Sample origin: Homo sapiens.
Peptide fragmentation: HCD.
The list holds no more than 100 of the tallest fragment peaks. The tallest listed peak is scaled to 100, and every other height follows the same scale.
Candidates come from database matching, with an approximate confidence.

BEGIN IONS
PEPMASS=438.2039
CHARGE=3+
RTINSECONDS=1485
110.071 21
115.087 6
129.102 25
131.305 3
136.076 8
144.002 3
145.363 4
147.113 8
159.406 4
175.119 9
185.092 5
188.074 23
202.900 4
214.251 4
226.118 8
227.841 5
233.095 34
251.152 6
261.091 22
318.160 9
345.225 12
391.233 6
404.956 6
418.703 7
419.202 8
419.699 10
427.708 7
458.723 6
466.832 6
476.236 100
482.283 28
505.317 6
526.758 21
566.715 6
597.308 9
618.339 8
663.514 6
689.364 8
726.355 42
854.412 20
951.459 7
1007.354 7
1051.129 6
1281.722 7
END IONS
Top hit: METPQEDHLRG
Est. probability: 99%
Other candidates: n/a
Mods: none | Monoisotopic mass: 1311.5877 Da | Mass error: +1.6 ppm | Matched intensity: 63% | Cleavages seen: 7 of 10 | Measured neutral mass: 1311.590 Da
Ions assigned:
ion	m/z
y8^2	476.236
y6	726.355
a2	233.095
y4	482.283
b2	261.091
y9^2	526.758
Imm-H	110.071
y7	854.412
y3	345.225
y5	597.308
PQ internal	226.118
y7-NH3^2	419.202
y7-H2O^2	418.703
y7^2	427.708
y8	951.459
HL internal	251.152